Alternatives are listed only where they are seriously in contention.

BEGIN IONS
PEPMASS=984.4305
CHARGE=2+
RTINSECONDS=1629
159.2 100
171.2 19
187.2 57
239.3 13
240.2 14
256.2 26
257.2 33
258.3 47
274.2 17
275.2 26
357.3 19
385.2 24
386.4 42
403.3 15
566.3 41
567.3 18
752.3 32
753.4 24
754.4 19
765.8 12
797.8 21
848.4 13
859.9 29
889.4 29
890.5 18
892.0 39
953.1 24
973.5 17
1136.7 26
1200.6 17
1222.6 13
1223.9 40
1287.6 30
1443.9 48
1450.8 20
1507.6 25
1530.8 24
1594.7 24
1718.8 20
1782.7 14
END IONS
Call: SVSTSGYSYM[Oxidation]HWYQQK
Estimated probability: 99%
Calculated mass: 1966.8520 Da | Precursor error: -2.8 ppm | Cleavages seen: 8 of 15 | Observed mass: 1966.846 Da
Explained peaks: b2 at 187.2, b3-H2O at 256.2, y2-H2O at 257.2, b3 at 274.2, y2 at 275.2, b4-H2O at 357.3, y3-H2O at 385.2, y3 at 403.3, y4 at 566.3, y4 M+1 at 567.3, y5 at 752.3, y12(2+) at 797.8, y6 at 889.4, y6 M+1 at 890.5

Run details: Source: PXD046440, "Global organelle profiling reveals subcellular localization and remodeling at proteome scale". The study's record names Homo sapiens and Human coronavirus OC43. Sample details: strain: HEK293; material: cells. Cleavage enzyme: trypsin. The spectra come from Orbitrap Fusion Lumos, and fragmentation was by HCD. Fragment m/z values are accurate only to about 0.5.